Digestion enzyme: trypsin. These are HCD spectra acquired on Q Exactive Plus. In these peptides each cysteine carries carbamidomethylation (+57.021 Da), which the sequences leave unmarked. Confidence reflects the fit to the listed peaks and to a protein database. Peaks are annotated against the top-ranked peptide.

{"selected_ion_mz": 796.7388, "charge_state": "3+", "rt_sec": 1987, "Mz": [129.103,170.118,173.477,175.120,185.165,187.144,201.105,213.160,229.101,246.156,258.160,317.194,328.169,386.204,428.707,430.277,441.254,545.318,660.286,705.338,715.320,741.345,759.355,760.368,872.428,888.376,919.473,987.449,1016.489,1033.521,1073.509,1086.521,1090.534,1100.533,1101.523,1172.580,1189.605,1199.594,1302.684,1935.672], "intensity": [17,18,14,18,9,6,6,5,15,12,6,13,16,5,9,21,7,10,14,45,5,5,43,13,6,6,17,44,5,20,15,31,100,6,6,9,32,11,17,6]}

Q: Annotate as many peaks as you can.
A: y1 at 175.120, VL-CO internal at 185.165, PM-CO internal at 201.105, VL internal at 213.160, PM internal at 229.101, y2 at 246.156, y3 at 317.194, VPM internal at 328.169, GNK[+86.0368] internal at 386.204, b8 2+ at 428.707, y4 at 430.277, PMVL internal at 441.254, b6 at 660.286, y6 at 705.338, b7-H2O at 741.345, b7 at 759.355, y7 at 919.473, b9 at 987.449, y8-NH3 at 1016.489, y8 at 1033.521, y9-NH3 at 1073.509, b10 at 1086.521, y9 at 1090.534, y10-NH3 at 1172.580, y10 at 1189.605, b11 at 1199.594, y11 at 1302.684

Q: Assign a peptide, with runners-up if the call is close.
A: VKDSDDVPMVLVGNK[+86.0368]CDLAAR, 90%